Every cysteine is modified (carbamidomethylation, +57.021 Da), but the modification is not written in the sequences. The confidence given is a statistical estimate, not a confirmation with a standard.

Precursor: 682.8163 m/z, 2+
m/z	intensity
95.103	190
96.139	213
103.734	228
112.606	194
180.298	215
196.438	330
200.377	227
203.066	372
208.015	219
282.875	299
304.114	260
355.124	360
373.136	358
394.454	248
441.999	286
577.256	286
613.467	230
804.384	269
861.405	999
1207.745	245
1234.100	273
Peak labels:
mz,ion
203.066,b2
304.114,b3
373.136,b4-H2O
577.256,y5
804.384,y7
861.405,y8
Ranked matches: {"SDTSIGNIADESR": "90%"}
PTMs: none; Chemical formula: C53H89N17O25; Calculated mass: 1363.6216 Da; Precursor error: -2.6 ppm; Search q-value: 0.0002; Protein match: von Willebrand factor A domain-containing protein 7-like (LOC115594655, A0A671TYK1); Protein positions: 174-186; Stretches of unproven order: S1-D2, S4-I5, N7-I8, A9-R13

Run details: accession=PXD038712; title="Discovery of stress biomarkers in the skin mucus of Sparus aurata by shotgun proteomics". Sample: Sparus aurata. Experimental condition: material: skin mucus; treatment: hypoxia. Digestion of the proteins employed trypsin. Acquisition was done on Q Exactive.